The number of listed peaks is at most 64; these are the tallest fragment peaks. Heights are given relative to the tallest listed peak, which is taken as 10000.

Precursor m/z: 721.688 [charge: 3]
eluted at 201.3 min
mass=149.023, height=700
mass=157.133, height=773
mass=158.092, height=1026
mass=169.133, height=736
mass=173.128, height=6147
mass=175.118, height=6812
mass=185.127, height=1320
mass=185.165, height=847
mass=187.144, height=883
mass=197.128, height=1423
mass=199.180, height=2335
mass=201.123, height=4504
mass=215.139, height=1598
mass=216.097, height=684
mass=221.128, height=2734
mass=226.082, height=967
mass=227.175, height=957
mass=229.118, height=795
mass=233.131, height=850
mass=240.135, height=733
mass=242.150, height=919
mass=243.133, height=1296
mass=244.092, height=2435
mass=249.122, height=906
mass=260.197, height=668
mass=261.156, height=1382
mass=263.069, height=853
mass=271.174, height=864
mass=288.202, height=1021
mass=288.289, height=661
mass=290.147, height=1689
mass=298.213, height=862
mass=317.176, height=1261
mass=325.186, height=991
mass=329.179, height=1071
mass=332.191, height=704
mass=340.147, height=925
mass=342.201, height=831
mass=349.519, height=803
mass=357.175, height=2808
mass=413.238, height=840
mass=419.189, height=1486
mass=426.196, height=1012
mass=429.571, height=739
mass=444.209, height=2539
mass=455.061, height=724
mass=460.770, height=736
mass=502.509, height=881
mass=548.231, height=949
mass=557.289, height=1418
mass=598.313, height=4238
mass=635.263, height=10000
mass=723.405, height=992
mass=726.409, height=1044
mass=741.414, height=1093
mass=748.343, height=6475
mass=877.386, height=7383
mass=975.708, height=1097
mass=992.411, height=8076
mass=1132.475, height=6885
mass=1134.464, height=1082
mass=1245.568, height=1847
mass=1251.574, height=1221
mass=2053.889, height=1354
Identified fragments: 635.263 y5 | 992.411 y8 | 877.386 y7 | 1132.475 y10-CH4SO | 175.118 y1 | 748.343 y6 | 173.128 a2 | 201.123 b2 | 357.175 internal-LQD | 444.209 b4 | 244.092 internal-QD | 199.180 internal-II-CO | 290.147 y2 | 215.139 internal-EL-CO | 419.189 y3 | 557.289 b5 | 185.127 internal-IA | 243.133 internal-EL | 741.414 b7 | 329.179 b3 | 158.092 y1-NH3 | 426.196 b4-H2O | 723.405 b7-H2O | 227.175 internal-II | 548.231 y4 | 242.150 internal-LQ | 298.213 internal-IIA | 263.069 internal-M[Oxidation]D | 413.238 internal-DIIA | 342.201 internal-DII | 229.118 internal-DI | 157.133 internal-IA-CO | 216.097 internal-QD-CO
Plausible peptides:
  SLQDIIAILGM[Oxidation]DELSEEDR	almost certain
Modifications: oxidation on M11
Formula: C90H151N23O36S
Matched intensity: 72%
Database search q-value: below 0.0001
Protein's organism: Schistosoma mansoni
Stretches of unproven order: S1-L2, I6-A7, I8-M11

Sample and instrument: Sample: Schistosoma mansoni. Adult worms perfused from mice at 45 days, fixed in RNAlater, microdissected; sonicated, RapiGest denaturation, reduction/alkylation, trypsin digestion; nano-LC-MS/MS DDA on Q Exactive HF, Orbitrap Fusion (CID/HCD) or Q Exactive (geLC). Conditions of this sample: material: male posterior third (back end); time: adult, 45 days after mouse infection; sex: male. Enzyme used for proteolysis: trypsin.